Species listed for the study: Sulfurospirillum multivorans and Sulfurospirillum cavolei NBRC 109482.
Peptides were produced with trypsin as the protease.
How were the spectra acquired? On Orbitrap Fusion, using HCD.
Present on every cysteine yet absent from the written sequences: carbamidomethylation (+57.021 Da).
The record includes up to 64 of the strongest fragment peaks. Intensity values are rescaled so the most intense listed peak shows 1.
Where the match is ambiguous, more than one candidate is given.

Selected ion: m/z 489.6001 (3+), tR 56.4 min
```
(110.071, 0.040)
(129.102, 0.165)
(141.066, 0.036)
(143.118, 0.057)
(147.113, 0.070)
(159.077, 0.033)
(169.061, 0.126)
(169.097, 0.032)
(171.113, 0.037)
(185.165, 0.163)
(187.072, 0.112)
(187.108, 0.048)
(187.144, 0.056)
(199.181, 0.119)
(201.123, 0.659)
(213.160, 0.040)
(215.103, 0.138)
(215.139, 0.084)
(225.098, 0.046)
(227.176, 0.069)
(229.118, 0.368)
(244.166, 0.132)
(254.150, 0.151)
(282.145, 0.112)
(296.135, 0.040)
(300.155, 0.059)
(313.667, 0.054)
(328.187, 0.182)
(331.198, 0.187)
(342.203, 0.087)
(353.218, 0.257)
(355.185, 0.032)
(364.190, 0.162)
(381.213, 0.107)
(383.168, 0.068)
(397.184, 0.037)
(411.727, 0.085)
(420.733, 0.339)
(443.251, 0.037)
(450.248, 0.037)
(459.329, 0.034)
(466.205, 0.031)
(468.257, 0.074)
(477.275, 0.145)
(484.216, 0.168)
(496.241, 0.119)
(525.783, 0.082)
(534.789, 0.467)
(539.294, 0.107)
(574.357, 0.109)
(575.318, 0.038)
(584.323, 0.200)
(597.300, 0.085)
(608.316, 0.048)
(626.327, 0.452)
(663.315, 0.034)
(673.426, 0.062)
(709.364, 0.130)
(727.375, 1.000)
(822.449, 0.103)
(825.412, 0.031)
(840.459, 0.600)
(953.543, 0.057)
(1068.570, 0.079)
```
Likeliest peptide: EGLVDILTSAHSPK - 99%
Bonds covered: 12 of 13
Protein match: Dihydroorotase (SMUL_1401, A0AA86AMT9)
Residues: 288-301
Protein's organism: Sulfurospirillum multivorans
Residues whose order the peaks leave open: E1-G2
Ions assigned:
147.113  y1
244.166  y2
331.198  y3
468.257  y4
539.294  y5
626.327  y6
313.667  y6++
727.375  y7
364.190  y7++
840.459  y8
420.733  y8++
953.543  y9
477.275  y9++
1068.570  y10
534.789  y10++
584.323  y11++
187.072  b2
300.155  b3
129.102  y1-H2O
450.248  y4-H2O
608.316  y6-H2O
709.364  y7-H2O
355.185  y7-H2O++
822.449  y8-H2O
411.727  y8-H2O++
525.783  y10-H2O++
575.318  y11-H2O++
169.061  b2-H2O
282.145  b3-H2O
381.213  b4-H2O
496.241  b5-H2O
159.077  a2
143.118  int. GL-CO
171.113  int. GL
185.165  int. LV-CO
187.108  int. VD-CO
187.144  int. LT-CO
199.181  int. IL-CO
201.123  int. DI-CO
213.160  int. LV
215.103  int. VD
215.139  int. LT
225.098  int. HS
227.176  int. IL
229.118  int. DI
296.135  int. SAH
328.187  int. LVD
342.203  int. DIL
383.168  int. SAHS
397.184  int. TSAH
443.251  int. DILT
110.071  imm H